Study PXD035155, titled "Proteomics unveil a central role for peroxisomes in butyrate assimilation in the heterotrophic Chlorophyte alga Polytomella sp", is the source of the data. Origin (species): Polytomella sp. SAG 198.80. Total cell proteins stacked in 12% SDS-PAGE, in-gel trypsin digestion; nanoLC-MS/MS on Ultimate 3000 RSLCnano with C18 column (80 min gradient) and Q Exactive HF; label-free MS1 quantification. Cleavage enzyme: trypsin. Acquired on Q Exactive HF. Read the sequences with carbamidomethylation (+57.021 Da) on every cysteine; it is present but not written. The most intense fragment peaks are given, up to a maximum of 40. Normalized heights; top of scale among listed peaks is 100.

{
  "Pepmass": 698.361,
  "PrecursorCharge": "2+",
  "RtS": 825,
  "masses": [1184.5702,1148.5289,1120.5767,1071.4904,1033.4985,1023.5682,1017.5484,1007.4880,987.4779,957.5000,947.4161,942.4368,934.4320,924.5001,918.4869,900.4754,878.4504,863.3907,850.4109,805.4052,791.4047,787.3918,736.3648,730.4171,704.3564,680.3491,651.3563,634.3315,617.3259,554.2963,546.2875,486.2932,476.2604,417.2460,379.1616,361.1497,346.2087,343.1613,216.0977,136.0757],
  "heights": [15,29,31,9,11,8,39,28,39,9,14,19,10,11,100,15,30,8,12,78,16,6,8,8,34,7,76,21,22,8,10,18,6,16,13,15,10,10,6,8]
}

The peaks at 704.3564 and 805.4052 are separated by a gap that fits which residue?
Gap 101.0488: threonine (T), residue mass 101.0477.

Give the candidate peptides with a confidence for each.
1) YSQVLTSAEAAQK [99%]

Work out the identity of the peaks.
136.0757 -> Imm-Y | 216.0977 -> int SQ | 343.1613 -> int AEAA | 346.2087 -> y3+ | 361.1497 -> b3-H2O+ | 379.1616 -> b3+ | 417.2460 -> y4+ | 546.2875 -> y5+ | 617.3259 -> y6+ | 704.3564 -> y7+ | 787.3918 -> y8-H2O+ | 805.4052 -> y8+ | 900.4754 -> y9-H2O+ | 918.4869 -> y9+ | 1017.5484 -> y10+

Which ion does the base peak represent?
At m/z 918.4869: y9+, corresponding to the last 9 residues (LTSAEAAQK), charge 1+.

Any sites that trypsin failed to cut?
None were missed.

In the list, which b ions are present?
b3.

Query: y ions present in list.
y3, y4, y5, y6, y7, y8, y9 and y10.